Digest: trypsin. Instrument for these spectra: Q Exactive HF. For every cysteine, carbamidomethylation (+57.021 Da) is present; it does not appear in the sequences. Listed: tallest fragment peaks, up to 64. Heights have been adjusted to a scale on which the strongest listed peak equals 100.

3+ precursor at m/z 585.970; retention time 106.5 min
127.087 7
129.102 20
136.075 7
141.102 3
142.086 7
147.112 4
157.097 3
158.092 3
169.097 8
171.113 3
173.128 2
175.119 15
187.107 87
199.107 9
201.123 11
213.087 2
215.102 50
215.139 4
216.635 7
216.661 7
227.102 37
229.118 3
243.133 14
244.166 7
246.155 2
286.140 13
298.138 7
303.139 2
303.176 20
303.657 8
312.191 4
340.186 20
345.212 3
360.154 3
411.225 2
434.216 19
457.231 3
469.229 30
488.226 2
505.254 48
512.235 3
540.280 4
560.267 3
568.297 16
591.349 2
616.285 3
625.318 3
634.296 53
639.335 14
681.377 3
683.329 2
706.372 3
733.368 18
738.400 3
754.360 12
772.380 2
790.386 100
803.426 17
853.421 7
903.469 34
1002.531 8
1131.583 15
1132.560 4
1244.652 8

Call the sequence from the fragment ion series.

A precursor at m/z 585.970 with charge 3+ means a neutral mass of 1754.888 Da.

With water plus a proton (19.018) as the starting point, the y ladder from the C-terminus reads:
y1 175.119: +156.101 = R
y2 246.155: +71.036 = A
y3 303.176: +57.021 = G
y4 434.216: +131.040 = M
y5 505.254: +71.038 = A
y6 634.296: +129.042 = E
y7 733.368: +99.072 = V
y8 790.386: +57.018 = G
y9 903.469: +113.083 = L/I
y10 1002.531: +99.062 = V
y11 1131.583: +129.052 = E
y12 1244.652: +113.069 = L/I
The whole peptide (MH+) lies 511.24 above the last y ion, matching a gap, not read here

b series (read from the N-terminus; start 1.007, a proton):
b2 215.102: +214.095 = a gap that may be D + V (this step gives no order)
b3 286.140: +71.038 = A
b5 512.235: +226.095 = a gap that may be E + P (this step gives no order)
b6 625.318: +113.083 = L/I
b7 754.360: +129.042 = E
b8 853.421: +99.061 = V

Together the steps give <214.095>A<226.095>LEVLGVEAMGAR, with each open stretch written as its mass. Mass does not tell L from I, so L stands for either.

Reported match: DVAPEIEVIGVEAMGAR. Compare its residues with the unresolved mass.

- DV: calculated 214.095, observed 214.095
- PE: calculated 226.095, observed 226.095
Peptide mass: 1754.887 Da (calculated).

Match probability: 99%
Interpreted peaks: 129.102: internal-GV-CO, 141.102: internal-AP-CO, 157.097: internal-GV, 158.092: y1-NH3, 169.097: internal-AP, 171.113: internal-VA, 175.119: y1, 187.107: a2, 199.107: internal-PE-CO, 201.123: internal-EV-CO, 215.102: b2, 215.139: internal-EI-CO, 227.102: internal-PE, 229.118: internal-EV, 243.133: internal-EI, 246.155: y2, 286.140: b3, 298.138: internal-APE, 303.176: y3, 340.186: internal-PEI, 411.225: internal-APEI, 434.216: y4, 469.229: internal-PEIE, 488.226: y5-NH3, 505.254: y5, 512.235: b5, 568.297: internal-PEIEV, 616.285: y6-H2O, 625.318: b6, 634.296: y6, 681.377: internal-PEIEVI, 733.368: y7, 754.360: b7, 772.380: y8-H2O, 790.386: y8, 853.421: b8, 903.469: y9, 1002.531: y10, 1131.583: y11, 1244.652: y12
Probable second peptide in the scan: DVLELSLGQPDFVTPK (3+, m/z 586.65): 147.112: y1, 244.166: y2, 345.212: y3, 457.231: b4, 591.349: y5, 706.372: y6, 803.426: y7